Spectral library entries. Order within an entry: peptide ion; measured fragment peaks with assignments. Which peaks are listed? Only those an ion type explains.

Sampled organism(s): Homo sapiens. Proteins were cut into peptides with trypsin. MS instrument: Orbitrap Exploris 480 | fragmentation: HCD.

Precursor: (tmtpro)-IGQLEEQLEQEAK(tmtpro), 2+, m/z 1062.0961
mz:186.087 int:9 <internal GQ>
mz:243.134 int:6 <internal LE>
mz:258.108 int:8 <internal EQ>
mz:305.214 int:67 <cleaved tag>
mz:371.192 int:7 <internal QLE>
mz:387.151 int:6 <internal EEQ>
mz:390.303 int:55 <a1>
mz:418.298 int:100 <b1>
mz:451.320 int:67 <y1>
mz:475.320 int:30 <b2>
mz:500.236 int:7 <internal QLEE>
mz:522.357 int:58 <y2>
mz:575.383 int:17 <a3>
mz:603.379 int:72 <b3>
mz:633.390 int:8 <y3-H2O>
mz:651.399 int:27 <y3>
mz:688.468 int:11 <a4>
mz:716.463 int:40 <b4>
mz:761.451 int:6 <y4-H2O>
mz:762.432 int:17 <y4-NH3>
mz:779.458 int:36 <y4>
mz:817.508 int:7 <a5>
mz:845.505 int:44 <b5>
mz:890.489 int:9 <y5-H2O>
mz:908.501 int:30 <y5>
mz:974.549 int:42 <b6>
mz:1021.584 int:24 <y6>
mz:1074.614 int:11 <a7>
mz:1102.608 int:47 <b7>
mz:1149.644 int:14 <y7>
mz:1215.691 int:22 <b8>
mz:1278.686 int:11 <y8>
mz:1344.733 int:24 <b9>
mz:1407.734 int:9 <y9>
mz:1472.792 int:12 <b10>
mz:1601.836 int:11 <b11>
mz:1672.874 int:7 <b12>
mz:1705.895 int:8 <y12>
Chance of being right: 99%

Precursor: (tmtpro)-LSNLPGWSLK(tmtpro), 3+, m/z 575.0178
mz:155.081 int:22 <internal PG>
mz:159.092 int:88 <imm(W)>
mz:216.114 int:3 <internal GW-CO>
mz:244.108 int:5 <internal GW>
mz:305.215 int:30 <cleaved tag>
mz:341.162 int:7 <internal PGW>
mz:390.304 int:9 <a1>
mz:418.299 int:27 <b1>
mz:428.192 int:5 <internal PGWS>
mz:451.320 int:74 <y1>
mz:487.320 int:6 <b2-H2O>
mz:505.330 int:16 <b2>
mz:546.395 int:3 <y2-H2O>
mz:564.404 int:33 <y2>
mz:591.379 int:14 <a3>
mz:601.363 int:8 <b3-H2O>
mz:619.373 int:100 <b3>
mz:651.436 int:42 <y3>
mz:704.463 int:22 <a4>
mz:732.458 int:49 <b4>
mz:837.515 int:3 <y4>
mz:886.532 int:15 <b6>
mz:894.536 int:7 <y5>
mz:991.591 int:4 <y6>
Chance of being right: 99%

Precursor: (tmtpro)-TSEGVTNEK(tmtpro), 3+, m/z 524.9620
mz:173.128 int:8 <internal VT-CO>
mz:199.071 int:12 <internal SE-H2O>
mz:201.123 int:4 <internal VT>
mz:216.098 int:13 <internal TN>
mz:217.082 int:6 <internal SE>
mz:226.082 int:5 <internal NE-H2O>
mz:244.093 int:5 <internal NE>
mz:258.145 int:4 <internal GVT>
mz:281.679 int:3 <y2-H2O++>
mz:305.214 int:27 <cleaved tag>
mz:406.262 int:18 <b1>
mz:451.319 int:100 <y1>
mz:475.283 int:10 <b2-H2O>
mz:493.293 int:16 <b2>
mz:562.351 int:8 <y2-H2O>
mz:580.362 int:22 <y2>
mz:594.341 int:6 <a3>
mz:622.336 int:25 <b3>
mz:651.362 int:4 <a4>
mz:661.347 int:7 <b4-H2O>
mz:677.379 int:11 <y3-NH3>
mz:679.357 int:92 <b4>
mz:694.405 int:13 <y3>
mz:750.431 int:16 <a5>
mz:778.426 int:21 <b5>
mz:795.452 int:6 <y4>
mz:861.463 int:5 <b6-H2O>
Chance of being right: 99%

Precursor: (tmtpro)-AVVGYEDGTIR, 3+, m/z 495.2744
mz:136.076 int:100 <imm(Y)>
mz:158.092 int:18 <y1-NH3>
mz:175.119 int:64 <y1>
mz:288.203 int:10 <y2>
mz:305.214 int:64 <cleaved tag>
mz:348.257 int:13 <a1>
mz:376.251 int:52 <b1>
mz:446.272 int:32 <y4>
mz:447.325 int:17 <a2>
mz:475.320 int:84 <b2>
mz:561.300 int:17 <y5>
mz:574.389 int:11 <b3>
mz:631.410 int:27 <b4>
mz:690.341 int:20 <y6>
mz:910.425 int:13 <y8>
Chance of being right: 99%

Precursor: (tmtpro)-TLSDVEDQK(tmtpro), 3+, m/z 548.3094
mz:185.056 int:2 <internal SD-H2O>
mz:201.123 int:2 <internal LS>
mz:203.066 int:5 <internal SD>
mz:226.163 int:4 <y1++>
mz:227.066 int:9 <internal ED-H2O>
mz:229.118 int:4 <internal VE>
mz:244.093 int:4 <internal DQ>
mz:245.076 int:2 <internal ED>
mz:281.679 int:5 <y2-NH3++>
mz:305.214 int:18 <cleaved tag>
mz:378.267 int:2 <a1>
mz:406.262 int:28 <b1>
mz:451.320 int:49 <y1>
mz:491.351 int:2 <a2>
mz:501.335 int:2 <b2-H2O>
mz:519.346 int:15 <b2>
mz:561.366 int:2 <y2-H2O>
mz:562.352 int:19 <y2-NH3>
mz:578.383 int:2 <a3>
mz:579.379 int:11 <y2>
mz:588.367 int:6 <b3-H2O>
mz:606.378 int:10 <b3>
mz:677.379 int:1 <y3-NH3>
mz:694.405 int:12 <y3>
mz:703.396 int:4 <b4-H2O>
mz:721.405 int:100 <b4>
mz:792.478 int:3 <a5>
mz:805.437 int:3 <y4-H2O>
mz:820.473 int:9 <b5>
mz:823.447 int:3 <y4>
mz:949.517 int:2 <b6>
Chance of being right: 99%

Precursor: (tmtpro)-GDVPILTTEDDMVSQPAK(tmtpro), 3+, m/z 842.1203
mz:185.092 int:7 <internal TT-H2O>
mz:197.128 int:3 <internal VP>
mz:203.102 int:8 <internal TT>
mz:211.144 int:5 <internal PI>
mz:213.087 int:4 <internal TE-H2O>
mz:215.139 int:3 <internal LT>
mz:216.098 int:4 <internal SQ>
mz:231.098 int:8 <internal TE>
mz:305.214 int:7 <cleaved tag>
mz:310.208 int:10 <y3++>
mz:342.093 int:4 <internal EDD-H2O>
mz:346.124 int:3 <internal TED>
mz:360.104 int:6 <internal EDD>
mz:451.320 int:34 <y1>
mz:461.151 int:13 <internal TEDD>
mz:477.263 int:31 <b2>
mz:522.357 int:14 <y2>
mz:548.338 int:5 <a3>
mz:576.331 int:78 <b3>
mz:619.410 int:100 <y3>
mz:673.384 int:10 <b4>
mz:730.442 int:7 <y4-NH3>
mz:758.474 int:9 <a5>
mz:786.468 int:76 <b5>
mz:834.500 int:14 <y5>
mz:899.552 int:37 <b6>
mz:982.589 int:8 <b7-H2O>
mz:1000.599 int:12 <b7>
mz:1460.748 int:4 <b11>
Chance of being right: 99%